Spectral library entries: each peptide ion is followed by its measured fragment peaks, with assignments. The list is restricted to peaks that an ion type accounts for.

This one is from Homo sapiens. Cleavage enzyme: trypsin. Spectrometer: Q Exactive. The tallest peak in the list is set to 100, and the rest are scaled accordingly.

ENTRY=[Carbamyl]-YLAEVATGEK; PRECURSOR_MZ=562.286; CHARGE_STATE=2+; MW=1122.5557
"ProductMz","I","Annotation"
"129.102","1","y1-H2O"
"136.076","6","immonium Y"
"147.113","1","y1"
"179.082","9","a1"
"207.077","13","b1"
"258.145","2","y2-H2O"
"300.154","1","int. AEV"
"320.161","8","b2"
"333.177","4","y3"
"391.196","4","b3"
"434.224","13","y4"
"505.262","17","y5"
"604.330","19","y6"
"733.374","39","y7"
"804.410","100","y8"
"917.495","37","y9"
$$$$
Estimated probability: 85%

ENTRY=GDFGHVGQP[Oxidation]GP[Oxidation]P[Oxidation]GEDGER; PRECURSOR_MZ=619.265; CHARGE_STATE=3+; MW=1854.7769
"ProductMz","I","Annotation"
"171.076","3","int. P[Oxidation]G"
"175.119","2","y1"
"342.156","2","int. FGH"
"344.159","2","y3-NH3"
"361.184","11","y3"
"388.165","14","y7^2"
"444.689","80","y8^2"
"484.710","6","b10^2"
"486.208","4","a5"
"514.202","5","b5"
"529.725","4","y10^2"
"585.280","6","a6"
"613.274","10","b6"
"662.275","21","y6"
"775.323","100","y7"
"798.353","61","b8"
"888.366","93","y8"
"945.387","41","y9"
"968.428","21","b10"
$$$$
Estimated probability: 90%